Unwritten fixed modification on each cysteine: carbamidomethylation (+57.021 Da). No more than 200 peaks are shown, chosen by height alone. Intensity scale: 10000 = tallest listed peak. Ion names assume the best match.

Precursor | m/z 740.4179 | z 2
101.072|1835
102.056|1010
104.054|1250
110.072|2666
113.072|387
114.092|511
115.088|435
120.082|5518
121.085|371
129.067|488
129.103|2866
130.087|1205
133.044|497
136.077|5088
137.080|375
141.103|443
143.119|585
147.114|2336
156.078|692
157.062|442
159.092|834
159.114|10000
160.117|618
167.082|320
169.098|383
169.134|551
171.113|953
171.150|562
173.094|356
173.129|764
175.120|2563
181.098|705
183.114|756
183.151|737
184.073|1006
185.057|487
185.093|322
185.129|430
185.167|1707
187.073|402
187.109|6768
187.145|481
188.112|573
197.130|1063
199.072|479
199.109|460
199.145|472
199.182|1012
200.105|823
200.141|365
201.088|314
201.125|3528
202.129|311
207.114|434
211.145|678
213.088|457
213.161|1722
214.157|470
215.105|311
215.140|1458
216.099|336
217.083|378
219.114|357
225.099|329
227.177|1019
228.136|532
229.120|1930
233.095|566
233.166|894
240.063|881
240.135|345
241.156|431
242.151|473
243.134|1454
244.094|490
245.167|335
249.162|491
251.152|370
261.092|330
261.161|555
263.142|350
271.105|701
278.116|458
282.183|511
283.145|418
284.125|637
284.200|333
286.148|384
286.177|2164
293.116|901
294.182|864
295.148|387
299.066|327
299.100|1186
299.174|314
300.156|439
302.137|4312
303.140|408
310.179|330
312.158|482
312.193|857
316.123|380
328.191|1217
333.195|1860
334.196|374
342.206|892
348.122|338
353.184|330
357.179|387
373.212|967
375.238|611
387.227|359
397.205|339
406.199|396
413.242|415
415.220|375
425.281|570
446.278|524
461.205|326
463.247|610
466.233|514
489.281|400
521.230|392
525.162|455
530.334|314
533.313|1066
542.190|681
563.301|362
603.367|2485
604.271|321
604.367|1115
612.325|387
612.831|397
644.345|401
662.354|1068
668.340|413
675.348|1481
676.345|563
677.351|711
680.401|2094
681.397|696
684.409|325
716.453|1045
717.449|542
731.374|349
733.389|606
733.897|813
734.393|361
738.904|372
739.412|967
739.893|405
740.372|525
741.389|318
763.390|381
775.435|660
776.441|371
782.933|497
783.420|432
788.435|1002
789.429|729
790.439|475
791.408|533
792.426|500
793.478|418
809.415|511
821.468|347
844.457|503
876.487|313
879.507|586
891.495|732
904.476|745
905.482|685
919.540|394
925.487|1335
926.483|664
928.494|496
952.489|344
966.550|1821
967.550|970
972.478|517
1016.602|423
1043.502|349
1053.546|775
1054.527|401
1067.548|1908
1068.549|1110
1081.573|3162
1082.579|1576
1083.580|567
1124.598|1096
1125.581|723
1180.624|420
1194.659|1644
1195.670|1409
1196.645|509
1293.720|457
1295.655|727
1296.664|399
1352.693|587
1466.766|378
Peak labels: y1 +R 175.12; y5 603.37; y6 +L 716.45; y7 +Y 879.51; y8 +S 966.55; y9 +D 1081.57; y10 +L 1194.66; y11 +V 1293.72; b2 +SV 187.11; b3 +V 286.18; y4-NH3 489.28; b2-H2O 169.10; a2 159.11; PLA internal 282.18; VLD internal 328.19; VLDS internal 415.22; imm. F 120.08; imm. Y 136.08; imm. F+i 121.09; imm. Y+i 137.08; a2+i 160.12; b2+i 188.11; y5+i 604.37; y8+i 967.55; y9+i 1082.58; y9+2i 1083.58; y10+i 1195.67
Assignment: SVVLDSYLPLAFR
Est. probability: 99%
Mods: none
Molecular formula: C70H110N16O19
Monoisotopic mass: 1478.8133 Da
Precursor mass error: +5.4 ppm
Share of listed intensity explained: 31%
Backbone bonds with an ion: 8 of 12
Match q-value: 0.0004
Organism: Candida albicans
Measured neutral mass: 1478.821 Da

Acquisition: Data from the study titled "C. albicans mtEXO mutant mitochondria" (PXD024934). Biological source: Candida albicans. Recorded for this sample: material: isolated mitochondria; extract: FASP trypsin digest. The digestion used trypsin. Instrument: LTQ Orbitrap Elite, HCD.